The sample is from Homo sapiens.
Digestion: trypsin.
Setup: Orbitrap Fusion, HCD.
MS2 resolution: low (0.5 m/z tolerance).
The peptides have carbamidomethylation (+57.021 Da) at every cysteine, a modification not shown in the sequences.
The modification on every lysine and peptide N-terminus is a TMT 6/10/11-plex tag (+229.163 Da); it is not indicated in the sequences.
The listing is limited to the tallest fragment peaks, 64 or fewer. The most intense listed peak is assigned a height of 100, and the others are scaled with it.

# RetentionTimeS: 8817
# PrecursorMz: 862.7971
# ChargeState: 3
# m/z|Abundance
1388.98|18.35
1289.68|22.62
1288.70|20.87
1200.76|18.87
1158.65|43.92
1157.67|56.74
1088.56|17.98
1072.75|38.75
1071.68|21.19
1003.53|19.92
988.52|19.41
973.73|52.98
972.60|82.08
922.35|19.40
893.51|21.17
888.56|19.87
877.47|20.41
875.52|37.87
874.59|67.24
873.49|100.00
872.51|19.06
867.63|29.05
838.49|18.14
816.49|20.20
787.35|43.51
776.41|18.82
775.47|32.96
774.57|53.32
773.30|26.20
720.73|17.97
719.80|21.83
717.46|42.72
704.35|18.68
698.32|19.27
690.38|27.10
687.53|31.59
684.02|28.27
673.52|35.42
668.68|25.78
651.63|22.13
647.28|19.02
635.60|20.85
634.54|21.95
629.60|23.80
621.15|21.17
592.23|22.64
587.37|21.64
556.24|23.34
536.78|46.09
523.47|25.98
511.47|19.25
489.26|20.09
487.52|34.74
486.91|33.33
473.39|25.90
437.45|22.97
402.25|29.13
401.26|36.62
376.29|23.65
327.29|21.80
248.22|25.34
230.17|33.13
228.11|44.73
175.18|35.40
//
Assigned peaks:
873.49: b7+
972.60: b8+
1157.67: y11+
774.57: b6+
973.73: b8+ iso1
1158.65: y11+ iso1
787.35: y7+
717.46: b5+
401.26: y3+
673.52: y6+
175.18: y1+
487.52: a3+
775.47: b6+ iso1
1071.68: b9+
1288.70: y12+
Proposed peptide: ATLSDGVVVQVMGLLSNSGQPER
Confidence: 99%
Mods: only the fixed ones
Share of listed intensity explained: 36%
Bond coverage: 11 of 22
Protein's organism: Homo sapiens
Cleavage: one end was not made by the enzyme